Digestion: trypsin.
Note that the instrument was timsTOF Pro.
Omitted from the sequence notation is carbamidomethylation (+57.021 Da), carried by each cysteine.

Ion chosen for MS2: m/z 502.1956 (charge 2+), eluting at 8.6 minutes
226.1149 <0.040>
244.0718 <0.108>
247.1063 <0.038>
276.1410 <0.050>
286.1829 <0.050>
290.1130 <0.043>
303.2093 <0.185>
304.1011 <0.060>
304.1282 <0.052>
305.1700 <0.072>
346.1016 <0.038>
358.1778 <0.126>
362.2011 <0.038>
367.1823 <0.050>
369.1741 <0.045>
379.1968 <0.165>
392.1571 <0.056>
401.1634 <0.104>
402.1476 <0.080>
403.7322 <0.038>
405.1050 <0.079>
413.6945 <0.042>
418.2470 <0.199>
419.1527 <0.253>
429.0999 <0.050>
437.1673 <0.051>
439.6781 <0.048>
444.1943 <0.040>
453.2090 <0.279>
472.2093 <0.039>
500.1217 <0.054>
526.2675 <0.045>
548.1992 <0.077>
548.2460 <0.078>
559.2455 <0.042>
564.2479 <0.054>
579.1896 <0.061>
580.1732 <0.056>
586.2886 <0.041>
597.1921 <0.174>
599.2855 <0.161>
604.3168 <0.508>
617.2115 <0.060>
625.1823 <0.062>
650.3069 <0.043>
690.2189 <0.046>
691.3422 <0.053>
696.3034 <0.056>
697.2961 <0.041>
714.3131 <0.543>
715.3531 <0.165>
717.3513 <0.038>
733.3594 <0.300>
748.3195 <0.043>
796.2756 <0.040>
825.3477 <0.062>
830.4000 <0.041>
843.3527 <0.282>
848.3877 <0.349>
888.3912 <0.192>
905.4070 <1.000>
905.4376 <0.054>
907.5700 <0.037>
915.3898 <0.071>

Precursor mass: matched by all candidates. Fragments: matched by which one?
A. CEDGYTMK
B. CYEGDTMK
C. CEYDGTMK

It is A, CEDGYTMK.

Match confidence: 0.98
Ions assigned: 714.3131 (y6) | 843.3527 (y7) | 597.1921 (a5) | 379.1968 (y3) | 599.2855 (y5) | 405.1050 (b3) | 625.1823 (b5) | 825.3477 (y7-H2O) | 696.3034 (y6-H2O) | 697.2961 (y6-NH3)
Probably mixed in: VGDEWDKR, charge 2, m/z 502.74; its peaks: 401.1634 (b4) | 604.3168 (y4) | 733.3594 (y5) | 848.3877 (y6) | 905.4070 (y7)